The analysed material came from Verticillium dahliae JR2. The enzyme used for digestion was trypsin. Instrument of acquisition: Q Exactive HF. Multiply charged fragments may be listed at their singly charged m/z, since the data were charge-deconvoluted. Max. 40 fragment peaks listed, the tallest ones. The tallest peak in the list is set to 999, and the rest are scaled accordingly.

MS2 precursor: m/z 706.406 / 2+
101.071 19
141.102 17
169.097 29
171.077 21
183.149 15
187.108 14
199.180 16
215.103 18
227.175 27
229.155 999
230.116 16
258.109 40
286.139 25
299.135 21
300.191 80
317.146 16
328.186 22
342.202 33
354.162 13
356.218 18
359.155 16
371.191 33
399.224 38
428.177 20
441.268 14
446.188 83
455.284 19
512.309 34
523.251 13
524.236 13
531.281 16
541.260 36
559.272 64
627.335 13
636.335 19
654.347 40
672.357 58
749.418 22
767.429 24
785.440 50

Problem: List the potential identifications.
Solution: STQEILLLDVAPL
Confidence: 99%

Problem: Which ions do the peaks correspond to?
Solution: 229.155 y2, 446.188 b4, 300.191 y3, 559.272 b5, 672.357 b6, 785.440 b7, 654.347 b6-H2O, 258.109 int QE, 399.224 int LDVA, 541.260 b5-H2O, 342.202 int LLD, 371.191 int QEI, 169.097 int AP, 227.175 int IL, 286.139 int DVA, 767.429 b7-H2O, 328.186 int LDV, 299.135 b3-H2O, 171.077 b2-H2O, 428.177 b4-H2O, 455.284 int LLLD, 101.071 immonium Q, 356.218 int EIL, 215.103 int DV, 141.102 int AP-CO, 359.155 int TQE, 317.146 b3, 199.180 int IL-CO, 441.268 int LLDV, 187.108 int DV-CO